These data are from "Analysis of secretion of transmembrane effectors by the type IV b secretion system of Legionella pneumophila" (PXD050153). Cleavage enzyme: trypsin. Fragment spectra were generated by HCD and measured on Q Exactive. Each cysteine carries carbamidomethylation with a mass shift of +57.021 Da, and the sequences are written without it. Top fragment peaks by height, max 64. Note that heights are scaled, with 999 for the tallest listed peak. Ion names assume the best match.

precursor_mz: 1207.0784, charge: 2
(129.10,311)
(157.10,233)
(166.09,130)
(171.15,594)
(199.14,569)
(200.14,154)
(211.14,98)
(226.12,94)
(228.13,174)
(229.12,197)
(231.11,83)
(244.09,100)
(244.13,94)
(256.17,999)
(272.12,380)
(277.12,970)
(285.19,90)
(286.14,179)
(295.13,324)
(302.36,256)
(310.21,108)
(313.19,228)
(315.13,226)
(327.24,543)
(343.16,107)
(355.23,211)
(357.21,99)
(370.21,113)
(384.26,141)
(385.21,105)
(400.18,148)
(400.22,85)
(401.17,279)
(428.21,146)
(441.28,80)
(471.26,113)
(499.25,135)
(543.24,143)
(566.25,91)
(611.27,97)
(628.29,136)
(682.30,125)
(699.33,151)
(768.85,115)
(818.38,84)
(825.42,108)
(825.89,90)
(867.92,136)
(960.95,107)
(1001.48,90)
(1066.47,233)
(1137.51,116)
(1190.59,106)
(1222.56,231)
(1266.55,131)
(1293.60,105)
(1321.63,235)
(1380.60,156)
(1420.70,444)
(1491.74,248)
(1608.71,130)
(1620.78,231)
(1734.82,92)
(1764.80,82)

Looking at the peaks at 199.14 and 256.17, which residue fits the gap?
The two peaks differ by 57.03; this matches glycine (G), residue mass 57.02.

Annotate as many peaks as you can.
| m/z | ion |
|---|---|
| 166.09 | y1 +F |
| 295.13 | y2 +E |
| 566.25 | y5 +DGV |
| 199.14 | b2 +VV |
| 256.17 | b3 +G |
| 355.23 | b4 +V |
| 825.42 | b11 |
| 1190.59 | b14 +VEH |
| 1321.63 | b15 +M |
| 1420.70 | b16 +V |
| 1491.74 | b17 +A |
| 1620.78 | b18 +E |
| 1734.82 | b19 +N |
| 867.92 | b19++ |
| 277.12 | y2-H2O |
| 1001.48 | b22-H2O++ |
| 171.15 | a2 |
| 327.24 | a4 |
| 129.10 | VG-CO internal |
| 157.10 | VG internal |
| 200.14 | NI-CO internal |
| 228.13 | NI internal |
| 229.12 | VE internal |
| 244.09 | EN internal |
| 272.12 | DGV internal |
| 286.14 | IDG internal |
| 313.19 | VGVG internal |
| 315.13 | AEN internal |
| 343.16 | NID internal |
| 385.21 | IDGV internal |
| 400.18 | NIDG internal |
| 401.17 | DGVE internal |
| 428.21 | AENI internal |

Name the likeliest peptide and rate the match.
VVGVGGGGGNAVEHMVAENIDGVEF (prob. 0.99)

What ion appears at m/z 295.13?
The ion y2 gives the peak at m/z 295.13; it corresponds to the last 2 residues (EF), charge 1+.

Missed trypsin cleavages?
Count: 0.

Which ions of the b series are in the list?
b2, b3, b4, b11, b14, b15, b16, b17, b18 and b19.

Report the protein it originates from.
Cell division protein FtsZ (ftsZ, A0A2S6EV62), residues 18 to 42.